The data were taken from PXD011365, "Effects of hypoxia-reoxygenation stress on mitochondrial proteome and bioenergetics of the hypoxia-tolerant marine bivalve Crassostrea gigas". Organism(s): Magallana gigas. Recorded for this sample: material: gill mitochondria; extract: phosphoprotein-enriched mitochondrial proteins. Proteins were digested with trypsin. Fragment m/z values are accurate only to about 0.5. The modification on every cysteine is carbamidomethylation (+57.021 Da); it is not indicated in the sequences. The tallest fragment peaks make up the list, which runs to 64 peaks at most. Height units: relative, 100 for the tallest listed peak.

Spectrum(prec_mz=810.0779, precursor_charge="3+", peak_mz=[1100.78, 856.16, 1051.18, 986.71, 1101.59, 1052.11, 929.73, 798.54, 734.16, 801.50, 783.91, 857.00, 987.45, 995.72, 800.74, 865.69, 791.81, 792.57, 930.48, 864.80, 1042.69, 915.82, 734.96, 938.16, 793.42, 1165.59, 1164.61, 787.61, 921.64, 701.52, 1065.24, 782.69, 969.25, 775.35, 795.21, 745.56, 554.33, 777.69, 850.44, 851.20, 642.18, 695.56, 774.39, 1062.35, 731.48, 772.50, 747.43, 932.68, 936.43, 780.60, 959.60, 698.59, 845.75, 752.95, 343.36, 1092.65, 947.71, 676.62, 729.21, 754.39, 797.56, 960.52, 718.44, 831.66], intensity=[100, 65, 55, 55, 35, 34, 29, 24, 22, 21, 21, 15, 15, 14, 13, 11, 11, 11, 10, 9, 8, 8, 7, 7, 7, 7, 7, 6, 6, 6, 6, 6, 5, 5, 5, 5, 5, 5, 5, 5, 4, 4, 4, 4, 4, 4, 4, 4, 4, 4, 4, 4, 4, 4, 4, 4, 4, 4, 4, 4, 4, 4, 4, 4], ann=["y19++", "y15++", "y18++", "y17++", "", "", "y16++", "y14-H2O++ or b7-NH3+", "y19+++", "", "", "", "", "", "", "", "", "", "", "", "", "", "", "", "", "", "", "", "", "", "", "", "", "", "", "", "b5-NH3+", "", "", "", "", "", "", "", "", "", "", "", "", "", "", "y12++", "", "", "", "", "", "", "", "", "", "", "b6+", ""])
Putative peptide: VEVENFPAFIVVDNKGNDFFK
Match probability: 99%
Monoisotopic mass: 2427.2111 Da; Precursor mass error: +0.3 ppm; Intensity explained: 46%